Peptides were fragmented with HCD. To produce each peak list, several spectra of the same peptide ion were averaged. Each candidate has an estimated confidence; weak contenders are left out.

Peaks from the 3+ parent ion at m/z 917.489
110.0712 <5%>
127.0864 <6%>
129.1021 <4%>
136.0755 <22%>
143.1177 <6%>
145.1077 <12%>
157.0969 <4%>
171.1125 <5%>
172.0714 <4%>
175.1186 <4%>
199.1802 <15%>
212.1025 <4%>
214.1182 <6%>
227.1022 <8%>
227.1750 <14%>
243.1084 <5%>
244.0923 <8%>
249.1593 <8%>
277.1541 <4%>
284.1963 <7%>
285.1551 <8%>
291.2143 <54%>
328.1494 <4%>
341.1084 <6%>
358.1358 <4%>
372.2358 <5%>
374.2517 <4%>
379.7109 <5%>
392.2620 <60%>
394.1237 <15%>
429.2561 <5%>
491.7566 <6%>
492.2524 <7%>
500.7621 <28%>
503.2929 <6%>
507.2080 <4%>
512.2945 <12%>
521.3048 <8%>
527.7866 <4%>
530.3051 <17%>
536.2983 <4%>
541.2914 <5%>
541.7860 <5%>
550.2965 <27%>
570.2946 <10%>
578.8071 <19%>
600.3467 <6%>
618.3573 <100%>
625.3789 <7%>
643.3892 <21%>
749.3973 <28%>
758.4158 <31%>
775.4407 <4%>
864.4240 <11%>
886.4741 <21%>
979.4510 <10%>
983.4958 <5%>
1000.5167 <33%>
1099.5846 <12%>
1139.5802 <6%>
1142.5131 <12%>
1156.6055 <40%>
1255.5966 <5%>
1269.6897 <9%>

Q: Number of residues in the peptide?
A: 22 residues in total.

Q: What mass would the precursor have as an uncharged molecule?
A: Multiplying (m/z − 1.00728) by 3 gives a neutral mass of 2749.445 Da.

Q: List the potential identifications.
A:
#1 [+144.1021]-LNGTLDQNVGILILYDDMPETK[+144.1021] | 99%

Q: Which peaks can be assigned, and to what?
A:
internal-VG-CO	129.1021
Y immonium	136.0755
internal-GI-CO	143.1177
whole tag	145.1077
internal-VG	157.0969
internal-GI	171.1125
internal-NG	172.0714
internal-IL-CO	199.1802
internal-NV	214.1182
internal-PE	227.1022
internal-IL	227.1750
internal-QN	243.1084
internal-DQ	244.0923
internal-LY-CO	249.1593
internal-LY	277.1541
internal-GIL	284.1963
y1	291.2143
internal-PET	328.1494
internal-DQN	358.1358
b2	372.2358
y2-H2O	374.2517
y2	392.2620
internal-YDD	394.1237
b3	429.2561
y3-H2O	503.2929
internal-LYDD	507.2080
b4-H2O	512.2945
y3	521.3048
b4	530.3051
y4-H2O	600.3467
y4	618.3573
b5-H2O	625.3789
b5	643.3892
y5	749.3973
b6	758.4158
y6	864.4240
b7	886.4741
y7	979.4510
b8-NH3	983.4958
b8	1000.5167
b9	1099.5846
b10-NH3	1139.5802
y8	1142.5131
b10	1156.6055
y9	1255.5966
b11	1269.6897

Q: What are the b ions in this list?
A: b2, b3, b4, b5, b6, b7, b8, b9, b10 and b11.